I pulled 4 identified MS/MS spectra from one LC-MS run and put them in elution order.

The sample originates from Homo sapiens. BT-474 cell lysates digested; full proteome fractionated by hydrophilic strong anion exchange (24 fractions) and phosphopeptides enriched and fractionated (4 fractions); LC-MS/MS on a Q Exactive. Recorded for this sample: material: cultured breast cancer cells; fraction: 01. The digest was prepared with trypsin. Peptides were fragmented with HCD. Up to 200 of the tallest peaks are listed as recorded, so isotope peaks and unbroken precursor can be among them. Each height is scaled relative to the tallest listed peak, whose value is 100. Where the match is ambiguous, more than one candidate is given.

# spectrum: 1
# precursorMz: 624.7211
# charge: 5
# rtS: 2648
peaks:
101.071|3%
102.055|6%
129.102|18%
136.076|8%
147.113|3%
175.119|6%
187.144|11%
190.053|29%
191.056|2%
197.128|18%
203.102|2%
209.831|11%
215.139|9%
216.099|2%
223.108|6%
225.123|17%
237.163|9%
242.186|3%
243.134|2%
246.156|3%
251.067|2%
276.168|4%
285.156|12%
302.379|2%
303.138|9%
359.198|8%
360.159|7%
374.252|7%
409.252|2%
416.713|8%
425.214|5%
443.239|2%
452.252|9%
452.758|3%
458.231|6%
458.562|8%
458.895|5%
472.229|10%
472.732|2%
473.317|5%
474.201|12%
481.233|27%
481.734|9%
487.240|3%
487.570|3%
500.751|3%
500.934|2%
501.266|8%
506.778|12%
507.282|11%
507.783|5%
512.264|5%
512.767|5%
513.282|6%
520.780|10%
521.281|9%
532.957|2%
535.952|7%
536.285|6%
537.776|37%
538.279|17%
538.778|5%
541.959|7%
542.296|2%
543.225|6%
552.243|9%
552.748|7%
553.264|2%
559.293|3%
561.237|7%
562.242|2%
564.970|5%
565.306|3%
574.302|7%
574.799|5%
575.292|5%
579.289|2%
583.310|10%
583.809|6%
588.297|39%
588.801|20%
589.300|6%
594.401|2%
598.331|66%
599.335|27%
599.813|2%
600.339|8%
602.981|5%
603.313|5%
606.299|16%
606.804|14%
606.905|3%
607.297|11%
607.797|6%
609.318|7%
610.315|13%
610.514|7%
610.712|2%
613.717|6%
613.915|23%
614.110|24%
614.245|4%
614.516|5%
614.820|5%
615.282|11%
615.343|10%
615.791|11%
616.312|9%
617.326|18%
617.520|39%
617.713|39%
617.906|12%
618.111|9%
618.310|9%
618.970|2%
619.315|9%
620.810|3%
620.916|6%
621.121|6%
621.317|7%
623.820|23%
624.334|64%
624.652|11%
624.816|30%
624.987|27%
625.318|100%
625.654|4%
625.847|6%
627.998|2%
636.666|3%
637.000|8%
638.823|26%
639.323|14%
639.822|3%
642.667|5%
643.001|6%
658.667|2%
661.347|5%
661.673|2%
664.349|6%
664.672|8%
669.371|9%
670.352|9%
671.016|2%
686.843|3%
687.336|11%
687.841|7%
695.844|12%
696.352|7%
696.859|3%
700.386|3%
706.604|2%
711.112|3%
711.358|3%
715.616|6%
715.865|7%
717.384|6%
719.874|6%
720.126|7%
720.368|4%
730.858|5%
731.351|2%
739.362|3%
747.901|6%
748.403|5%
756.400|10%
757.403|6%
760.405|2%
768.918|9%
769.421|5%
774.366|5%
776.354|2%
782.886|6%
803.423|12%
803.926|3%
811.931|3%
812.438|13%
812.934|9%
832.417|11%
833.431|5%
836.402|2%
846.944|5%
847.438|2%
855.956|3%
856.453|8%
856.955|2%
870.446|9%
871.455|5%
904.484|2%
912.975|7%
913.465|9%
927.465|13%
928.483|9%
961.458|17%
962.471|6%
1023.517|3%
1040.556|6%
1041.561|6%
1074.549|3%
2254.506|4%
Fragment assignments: 102.06 -> imm E, 175.12 -> y1, 237.16 -> y4²⁺, 246.16 -> y2, 359.20 -> y6²⁺, 374.25 -> y3, 416.71 -> y7²⁺, 472.23 -> y8-H2O²⁺, 472.73 -> y8-H2O²⁺ M+1, 473.32 -> y4, 481.23 -> y8²⁺, 481.73 -> y8²⁺ M+1, 537.78 -> y9²⁺, 538.28 -> y9²⁺ M+1, 538.78 -> y9²⁺ M+2, 579.29 -> y10-H2O²⁺, 588.30 -> y10²⁺, 588.80 -> y10²⁺ M+1, 589.30 -> y10²⁺ M+2, 621.12 -> precursor-H2O⁵⁺, 621.32 -> precursor-NH3⁵⁺, 638.82 -> y11²⁺, 639.32 -> y11²⁺ M+1, 639.82 -> y11²⁺ M+2, 686.84 -> y12-H2O²⁺, 687.34 -> y12-NH3²⁺, 687.84 -> y12-NH3²⁺ M+1, 695.84 -> y12²⁺, 696.35 -> y12²⁺ M+1, 696.86 -> y12²⁺ M+2, 717.38 -> y6, 739.36 -> y13²⁺, 774.37 -> y14-NH3²⁺, 832.42 -> y7, 836.40 -> y23³⁺, 856.45 -> b16-H2O²⁺, 856.96 -> b16-H2O²⁺ M+1, 913.47 -> b17-H2O²⁺, 961.46 -> y8, 1023.52 -> b19²⁺, 1074.55 -> y9
Top candidate: [Carbamyl]-SLLKKPDGVKESTESSNTTIEDEDVKAR, probability 0.90
PTMs: carbamylation on the N-terminus; Calculated monoisotopic mass: 3118.5630 Da; Precursor error: +2.0 ppm; Share of listed intensity explained: 22%; Bonds covered: 13 of 27; Source protein: Calcium/calmodulin-dependent protein kinase type II subunit delta (CAMK2D, Q13557); Protein's organism: Homo sapiens

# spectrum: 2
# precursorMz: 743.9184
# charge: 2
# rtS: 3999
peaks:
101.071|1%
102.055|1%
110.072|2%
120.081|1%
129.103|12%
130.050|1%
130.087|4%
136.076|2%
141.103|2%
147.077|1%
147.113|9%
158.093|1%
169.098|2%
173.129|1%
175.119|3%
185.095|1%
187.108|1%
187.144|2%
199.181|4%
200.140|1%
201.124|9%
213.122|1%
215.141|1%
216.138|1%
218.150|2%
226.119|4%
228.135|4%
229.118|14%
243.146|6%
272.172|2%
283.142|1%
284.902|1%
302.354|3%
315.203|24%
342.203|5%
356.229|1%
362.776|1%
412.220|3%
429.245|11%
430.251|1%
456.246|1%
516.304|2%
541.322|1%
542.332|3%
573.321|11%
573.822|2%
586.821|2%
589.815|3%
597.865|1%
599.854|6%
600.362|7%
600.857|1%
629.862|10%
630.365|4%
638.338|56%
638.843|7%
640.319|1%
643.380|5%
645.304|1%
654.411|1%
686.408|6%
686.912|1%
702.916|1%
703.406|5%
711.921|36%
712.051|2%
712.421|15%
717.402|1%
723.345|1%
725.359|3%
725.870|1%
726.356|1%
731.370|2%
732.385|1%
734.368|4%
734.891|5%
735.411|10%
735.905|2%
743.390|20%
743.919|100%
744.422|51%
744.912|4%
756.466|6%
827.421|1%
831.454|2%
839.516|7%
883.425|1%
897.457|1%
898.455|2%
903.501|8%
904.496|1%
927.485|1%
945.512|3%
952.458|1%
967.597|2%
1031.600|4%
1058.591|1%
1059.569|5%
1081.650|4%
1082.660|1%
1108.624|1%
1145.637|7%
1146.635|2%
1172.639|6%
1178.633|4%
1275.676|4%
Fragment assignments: 129.10 -> y1-H2O, 130.09 -> y1-NH3, 141.10 -> int(PA-CO), 147.11 -> y1, 169.10 -> int(PA), 187.14 -> int(LT-CO), 200.14 -> y2-H2O, 201.12 -> a2, 215.14 -> int(LT), 218.15 -> y2, 228.14 -> int(IN), 229.12 -> b2, 243.15 -> int(NK), 283.14 -> int(NPA), 315.20 -> y3, 342.20 -> b3, 356.23 -> int(INK), 412.22 -> y4-NH3, 429.25 -> y4, 430.25 -> y4 M+1, 456.25 -> b4, 516.30 -> y9²⁺, 541.32 -> y10-CH4SO²⁺, 542.33 -> y5, 573.32 -> y10²⁺, 573.82 -> y10²⁺ M+1, 586.82 -> b10²⁺, 597.87 -> y11-CH4SO²⁺, 629.86 -> y11²⁺, 630.37 -> y11²⁺ M+1, 643.38 -> y6, 654.41 -> y12-CH4SO²⁺, 686.41 -> y12²⁺, 686.91 -> y12²⁺ M+1, 711.92 -> precursor-CH4SO²⁺, 712.42 -> precursor-CH4SO²⁺ M+1, 731.37 -> b6, 735.41 -> precursor-NH3²⁺, 743.92 -> precursor²⁺, 744.42 -> precursor²⁺ M+1, 756.47 -> y7, 903.50 -> y8, 904.50 -> y8 M+1, 945.51 -> b8, 967.60 -> y9-CH4SO, 1031.60 -> y9, 1058.59 -> b9, 1145.64 -> y10, 1146.64 -> y10 M+1, 1172.64 -> b10
Top candidate: DLINKM[Oxidation]LTINPAK, probability 0.99
PTMs: oxidation on M6; Calculated monoisotopic mass: 1485.8225 Da; Precursor error: -0.2 ppm; Share of listed intensity explained: 67%; Bonds covered: 12 of 12; Source protein: Calcium/calmodulin-dependent protein kinase type II subunit delta (CAMK2D, Q13557); Protein's organism: Homo sapiens

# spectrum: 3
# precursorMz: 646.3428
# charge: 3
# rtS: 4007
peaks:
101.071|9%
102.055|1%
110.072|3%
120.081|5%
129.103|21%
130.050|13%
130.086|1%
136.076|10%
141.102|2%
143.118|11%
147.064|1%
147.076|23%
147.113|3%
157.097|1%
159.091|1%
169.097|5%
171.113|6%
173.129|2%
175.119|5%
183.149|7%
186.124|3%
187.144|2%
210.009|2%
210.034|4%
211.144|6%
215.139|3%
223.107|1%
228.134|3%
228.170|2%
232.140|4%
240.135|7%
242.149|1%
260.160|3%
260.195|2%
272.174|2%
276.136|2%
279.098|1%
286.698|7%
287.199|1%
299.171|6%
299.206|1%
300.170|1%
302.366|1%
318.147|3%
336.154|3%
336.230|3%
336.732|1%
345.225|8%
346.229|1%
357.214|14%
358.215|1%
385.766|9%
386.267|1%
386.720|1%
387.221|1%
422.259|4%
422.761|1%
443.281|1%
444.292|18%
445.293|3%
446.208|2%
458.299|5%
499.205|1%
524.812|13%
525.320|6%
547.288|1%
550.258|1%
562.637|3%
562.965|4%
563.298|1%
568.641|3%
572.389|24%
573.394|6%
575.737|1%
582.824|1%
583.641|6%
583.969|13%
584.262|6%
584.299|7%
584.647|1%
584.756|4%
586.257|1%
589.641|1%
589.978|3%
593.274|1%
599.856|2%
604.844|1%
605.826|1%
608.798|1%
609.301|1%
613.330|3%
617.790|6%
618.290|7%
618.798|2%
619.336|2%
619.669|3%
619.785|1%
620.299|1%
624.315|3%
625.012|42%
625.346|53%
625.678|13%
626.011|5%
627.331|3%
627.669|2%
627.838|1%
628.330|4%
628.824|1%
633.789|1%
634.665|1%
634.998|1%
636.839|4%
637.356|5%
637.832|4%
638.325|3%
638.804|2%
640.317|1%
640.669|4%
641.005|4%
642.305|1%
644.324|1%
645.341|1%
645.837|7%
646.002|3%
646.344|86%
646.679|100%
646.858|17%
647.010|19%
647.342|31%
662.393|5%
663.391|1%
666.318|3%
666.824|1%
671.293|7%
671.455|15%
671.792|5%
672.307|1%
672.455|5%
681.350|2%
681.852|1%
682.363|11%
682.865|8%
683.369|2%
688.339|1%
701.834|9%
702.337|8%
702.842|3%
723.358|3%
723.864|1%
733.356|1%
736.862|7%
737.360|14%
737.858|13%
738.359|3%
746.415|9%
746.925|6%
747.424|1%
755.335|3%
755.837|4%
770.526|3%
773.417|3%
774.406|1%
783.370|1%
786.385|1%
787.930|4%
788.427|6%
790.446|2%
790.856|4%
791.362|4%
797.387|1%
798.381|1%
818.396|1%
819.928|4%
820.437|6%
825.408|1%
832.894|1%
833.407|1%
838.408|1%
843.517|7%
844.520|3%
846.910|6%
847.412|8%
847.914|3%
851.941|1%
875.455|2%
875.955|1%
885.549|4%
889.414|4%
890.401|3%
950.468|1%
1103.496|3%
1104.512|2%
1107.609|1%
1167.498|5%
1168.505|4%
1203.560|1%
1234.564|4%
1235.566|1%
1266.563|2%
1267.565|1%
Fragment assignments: 101.07 -> imm Q, 102.06 -> imm E, 136.08 -> imm Y, 143.12 -> a2, 171.11 -> b2, 175.12 -> y1, 232.14 -> y2, 286.70 -> y5²⁺, 287.20 -> y5²⁺ M+1, 299.17 -> b3, 336.23 -> y6²⁺, 336.73 -> y6²⁺ M+1, 345.23 -> y3, 346.23 -> y3 M+1, 385.77 -> y7²⁺, 386.27 -> y7²⁺ M+1, 443.28 -> y8²⁺, 444.29 -> y4, 445.29 -> y4 M+1, 446.21 -> b4, 524.81 -> y9²⁺, 572.39 -> y5, 573.39 -> y5 M+1, 575.74 -> b10-NH3²⁺, 584.26 -> b10²⁺, 589.64 -> y15³⁺, 625.01 -> precursor-CH4SO³⁺, 625.35 -> precursor-CH4SO³⁺ M+1, 625.68 -> precursor-CH4SO³⁺ M+2, 626.01 -> precursor-CH4SO³⁺ M+3, 627.33 -> b6-H2O, 633.79 -> b11²⁺, 637.83 -> y11-H2O²⁺, 638.33 -> y11-NH3²⁺, 640.67 -> precursor-NH3³⁺, 641.01 -> precursor-NH3³⁺ M+1, 646.34 -> precursor³⁺, 646.68 -> precursor³⁺ M+1, 647.01 -> precursor³⁺ M+2, 647.34 -> precursor³⁺ M+3, 671.46 -> y6, 672.46 -> y6 M+1, 682.36 -> y12²⁺, 682.87 -> y12²⁺ M+1, 683.37 -> y12²⁺ M+2, 746.42 -> y13²⁺, 770.53 -> y7, 787.93 -> y14-CH4SO²⁺, 788.43 -> y14-CH4SO²⁺ M+1, 819.93 -> y14²⁺, 820.44 -> y14²⁺ M+1, 825.41 -> b8-CH4SO, 875.46 -> y15-NH3²⁺, 875.96 -> y15-NH3²⁺ M+1, 885.55 -> y8, 889.41 -> b8, 1103.50 -> b10-CH4SO, 1167.50 -> b10, 1168.51 -> b10 M+1, 1266.56 -> b11, 1267.57 -> b11 M+1
Top candidate: GLQM[Oxidation]KAEDYDVVKVIGR, probability 0.99
PTMs: oxidation on M4; Calculated monoisotopic mass: 1936.0088 Da; Precursor error: -1.1 ppm; Share of listed intensity explained: 57%; Bonds covered: 13 of 16; Source protein: Rho-associated protein kinase 2 (ROCK2, O75116); Protein's organism: Homo sapiens

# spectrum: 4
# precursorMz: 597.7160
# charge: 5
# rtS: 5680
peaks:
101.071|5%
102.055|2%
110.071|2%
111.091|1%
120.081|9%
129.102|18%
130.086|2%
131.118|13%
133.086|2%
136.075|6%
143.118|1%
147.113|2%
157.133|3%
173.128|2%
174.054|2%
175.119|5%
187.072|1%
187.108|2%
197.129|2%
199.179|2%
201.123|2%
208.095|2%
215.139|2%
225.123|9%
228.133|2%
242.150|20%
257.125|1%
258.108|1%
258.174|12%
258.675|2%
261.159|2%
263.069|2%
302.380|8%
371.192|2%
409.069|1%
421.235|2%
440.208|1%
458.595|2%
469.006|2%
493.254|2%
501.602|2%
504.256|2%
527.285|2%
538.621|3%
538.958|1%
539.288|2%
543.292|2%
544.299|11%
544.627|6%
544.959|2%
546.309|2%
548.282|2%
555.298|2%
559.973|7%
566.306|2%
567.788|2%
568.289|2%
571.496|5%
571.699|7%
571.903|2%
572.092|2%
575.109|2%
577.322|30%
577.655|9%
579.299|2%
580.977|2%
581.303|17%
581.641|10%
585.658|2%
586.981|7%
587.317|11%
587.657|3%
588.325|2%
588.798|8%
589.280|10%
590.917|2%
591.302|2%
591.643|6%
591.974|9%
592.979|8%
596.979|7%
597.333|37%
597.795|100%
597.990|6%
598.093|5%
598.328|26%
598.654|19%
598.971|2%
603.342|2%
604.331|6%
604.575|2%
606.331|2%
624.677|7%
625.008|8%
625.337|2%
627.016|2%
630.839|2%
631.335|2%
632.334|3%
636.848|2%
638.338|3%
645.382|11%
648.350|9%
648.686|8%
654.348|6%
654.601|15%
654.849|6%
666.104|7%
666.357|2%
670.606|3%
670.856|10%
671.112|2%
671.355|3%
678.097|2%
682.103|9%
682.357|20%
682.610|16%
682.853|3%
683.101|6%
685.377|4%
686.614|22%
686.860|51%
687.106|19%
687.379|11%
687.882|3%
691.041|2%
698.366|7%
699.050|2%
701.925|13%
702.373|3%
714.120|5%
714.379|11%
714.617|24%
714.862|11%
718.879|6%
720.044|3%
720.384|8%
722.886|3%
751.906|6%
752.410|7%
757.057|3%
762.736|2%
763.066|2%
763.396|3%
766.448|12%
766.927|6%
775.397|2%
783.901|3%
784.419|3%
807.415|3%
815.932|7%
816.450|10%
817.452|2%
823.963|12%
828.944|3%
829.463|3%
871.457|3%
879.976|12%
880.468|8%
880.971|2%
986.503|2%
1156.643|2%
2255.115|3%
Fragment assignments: 101.07 -> imm Q, 102.06 -> imm E, 175.12 -> y1, 225.12 -> b2-NH3, 242.15 -> b2, 258.17 -> y4²⁺, 258.68 -> y4²⁺ M+1, 371.19 -> b3, 458.60 -> y11³⁺, 501.60 -> y12³⁺, 544.30 -> y13³⁺, 548.28 -> b10-H2O²⁺, 586.98 -> y14³⁺, 587.32 -> y14³⁺ M+1, 587.66 -> y14³⁺ M+2, 624.68 -> y15³⁺, 625.01 -> y15³⁺ M+1, 625.34 -> y15³⁺ M+2, 630.84 -> y10²⁺, 648.35 -> y16³⁺, 648.69 -> y16³⁺ M+1, 687.38 -> y11²⁺, 687.88 -> y11²⁺ M+1, 691.04 -> y17³⁺, 720.04 -> y18³⁺, 751.91 -> y12²⁺, 752.41 -> y12²⁺ M+1, 762.74 -> y19³⁺, 763.07 -> y19³⁺ M+1, 763.40 -> y19³⁺ M+2, 807.42 -> y13-NH3²⁺, 815.93 -> y13²⁺, 871.46 -> y14-NH3²⁺, 879.98 -> y14²⁺
Top candidate: LQEAEKQSQALQQELAM[Oxidation]LREELRAR, probability 0.99
PTMs: oxidation on M17; Calculated monoisotopic mass: 2983.5509 Da; Precursor error: -2.4 ppm; Share of listed intensity explained: 18%; Bonds covered: 14 of 24; Source protein: Serine/threonine-protein kinase MRCK gamma (CDC42BPG, Q6DT37); Protein's organism: Homo sapiens